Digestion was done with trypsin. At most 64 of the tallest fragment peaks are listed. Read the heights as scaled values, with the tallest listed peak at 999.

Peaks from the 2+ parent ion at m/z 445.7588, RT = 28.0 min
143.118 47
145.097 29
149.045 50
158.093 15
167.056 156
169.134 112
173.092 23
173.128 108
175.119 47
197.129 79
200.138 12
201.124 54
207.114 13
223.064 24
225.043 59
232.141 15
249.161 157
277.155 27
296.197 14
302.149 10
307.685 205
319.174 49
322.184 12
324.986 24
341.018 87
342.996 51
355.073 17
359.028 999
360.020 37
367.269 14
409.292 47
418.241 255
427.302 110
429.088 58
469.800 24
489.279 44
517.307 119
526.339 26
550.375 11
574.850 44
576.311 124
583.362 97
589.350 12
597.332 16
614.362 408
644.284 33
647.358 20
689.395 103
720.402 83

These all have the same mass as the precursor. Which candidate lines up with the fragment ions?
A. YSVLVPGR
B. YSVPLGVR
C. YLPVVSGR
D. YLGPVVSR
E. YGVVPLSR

C fits best. b and y ion matches: 2 for A, 1 for B, 8 for C, 4 for D and 1 for E.

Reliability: 99%
Fragment annotation:
158.093  y1-NH3
175.119  y1
232.141  y2
249.161  a2
277.155  b2
296.197  PVV internal
302.149  y3-NH3
307.685  y6^2
319.174  y3
418.241  y4
517.307  y5
597.332  y6-NH3
614.362  y6